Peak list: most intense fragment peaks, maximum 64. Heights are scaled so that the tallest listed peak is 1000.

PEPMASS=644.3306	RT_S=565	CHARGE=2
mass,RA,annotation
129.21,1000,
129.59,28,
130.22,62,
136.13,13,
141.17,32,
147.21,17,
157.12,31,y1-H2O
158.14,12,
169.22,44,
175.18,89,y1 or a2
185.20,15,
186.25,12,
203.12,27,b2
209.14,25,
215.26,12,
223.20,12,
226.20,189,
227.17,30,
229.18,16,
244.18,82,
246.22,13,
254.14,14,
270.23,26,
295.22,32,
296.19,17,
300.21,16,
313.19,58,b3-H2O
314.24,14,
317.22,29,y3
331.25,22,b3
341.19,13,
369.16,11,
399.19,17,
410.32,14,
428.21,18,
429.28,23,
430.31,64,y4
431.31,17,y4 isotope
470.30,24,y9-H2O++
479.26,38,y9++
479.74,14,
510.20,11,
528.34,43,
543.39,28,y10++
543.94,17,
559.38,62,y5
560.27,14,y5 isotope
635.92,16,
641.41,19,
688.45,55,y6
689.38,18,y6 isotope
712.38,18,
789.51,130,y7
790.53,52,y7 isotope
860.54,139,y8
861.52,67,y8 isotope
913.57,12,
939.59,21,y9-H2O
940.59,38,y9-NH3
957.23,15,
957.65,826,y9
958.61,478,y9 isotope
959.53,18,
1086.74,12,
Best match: SDKPATEEIAAR
ID confidence: 0.99
Molecular formula: C53H90N16O21
Calculated monoisotopic mass: 1286.6466 Da
Mass error: +0.0 ppm
Intensity explained: 53%
Cleavages seen: 8 of 11
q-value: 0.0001
Protein match: Zinc finger protein on ecdysone puffs isoform X1 (LOC408565, A0A7M7R4I6)
Protein's organism: Apis mellifera
Neutral mass: 1286.647 Da

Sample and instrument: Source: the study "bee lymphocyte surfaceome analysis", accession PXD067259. In terms of species, the sample is from Apis mellifera. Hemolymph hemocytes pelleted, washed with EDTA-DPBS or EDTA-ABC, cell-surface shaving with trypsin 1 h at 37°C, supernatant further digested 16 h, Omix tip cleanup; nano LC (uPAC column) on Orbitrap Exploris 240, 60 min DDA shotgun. The sample: material: hemocytes; extract: cell-surface tryptic shaving peptides. Proteins were subjected to digestion with trypsin. Spectra were recorded on Orbitrap Exploris 240 using HCD fragmentation. The fragment scans are low resolution (about ±0.5 m/z).